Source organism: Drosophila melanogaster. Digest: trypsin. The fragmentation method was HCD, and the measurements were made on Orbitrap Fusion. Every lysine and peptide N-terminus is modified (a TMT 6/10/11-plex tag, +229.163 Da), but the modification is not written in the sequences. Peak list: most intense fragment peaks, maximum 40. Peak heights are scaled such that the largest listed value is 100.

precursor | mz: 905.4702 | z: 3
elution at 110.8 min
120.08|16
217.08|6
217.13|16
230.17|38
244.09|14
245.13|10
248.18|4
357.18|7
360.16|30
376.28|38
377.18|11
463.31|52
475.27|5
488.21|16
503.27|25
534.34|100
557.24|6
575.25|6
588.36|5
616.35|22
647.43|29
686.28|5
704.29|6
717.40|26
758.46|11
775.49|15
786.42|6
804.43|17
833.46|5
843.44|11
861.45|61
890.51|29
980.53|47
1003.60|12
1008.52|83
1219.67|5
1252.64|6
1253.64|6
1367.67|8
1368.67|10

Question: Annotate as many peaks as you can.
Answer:
376.28  y1 +K
463.31  y2 +S
534.34  y3 +A
647.43  y4 +I
775.49  y5 +Q
890.51  y6 +D
1003.60  y7 +I
1219.67  y9 +SE
503.27  b3 +SGE
616.35  b4 +L
717.40  b5 +T
804.43  b6 +S
861.45  b7 +G
1008.52  b8 +F
1252.64  b10 +PF
1367.67  b11 +D
758.46  y5-NH3
786.42  b6-H2O
843.44  b7-H2O
475.27  a3
588.36  a4
833.46  a7
980.53  a8
217.08  internal SE
217.13  internal FP-CO
244.09  internal DQ
245.13  internal FP
357.18  internal IDQ
360.16  internal PFD
488.21  internal PFDQ
575.25  internal PFDQS
704.29  internal PFDQSE
120.08  F immonium
230.17  cleaved tag
1253.64  b10 iso1
1368.67  b11 iso1

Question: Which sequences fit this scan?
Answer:
1) SGELTSGFPFDQSEIDQIASK (0.99)